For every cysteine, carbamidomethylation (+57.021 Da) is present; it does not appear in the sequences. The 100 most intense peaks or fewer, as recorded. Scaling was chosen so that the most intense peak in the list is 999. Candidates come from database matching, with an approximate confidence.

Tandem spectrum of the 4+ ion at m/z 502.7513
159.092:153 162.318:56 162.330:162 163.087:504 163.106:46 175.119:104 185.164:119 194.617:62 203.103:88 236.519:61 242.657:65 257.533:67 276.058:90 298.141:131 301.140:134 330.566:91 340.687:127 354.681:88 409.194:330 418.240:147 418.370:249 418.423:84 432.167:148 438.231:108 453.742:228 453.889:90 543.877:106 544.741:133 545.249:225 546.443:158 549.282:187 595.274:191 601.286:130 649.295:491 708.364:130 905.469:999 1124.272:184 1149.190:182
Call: DRHWLVITEDGHMVSGR
Chance of being right: 0.99
PTMs: none | Calculated monoisotopic mass: 2006.9745 Da | Mass error: +0.8 ppm | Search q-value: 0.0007 | From protein: Mitochondrial amidoxime-reducing component 1 (marc1, A0A6P6R746) | Protein positions: 83-99 | Order taken from the database: D1-H3, T8-H12, V14-G16
Matched peaks: immonium W 159.092, y1 175.119, b4^2+ 298.141, b5^2+ 354.681, b3 409.194, y4 418.240, y10^2+ 544.741, y5 549.282, b4 595.274, y11^2+ 601.286, b5 708.364

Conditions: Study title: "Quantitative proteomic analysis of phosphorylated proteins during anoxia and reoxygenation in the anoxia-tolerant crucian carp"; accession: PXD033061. Sample species: Carassius carassius. The sample: material: brain; extract: phosphopeptides (TiO2 enrichment). Digestion was done with trypsin. The instrument used was Q Exactive.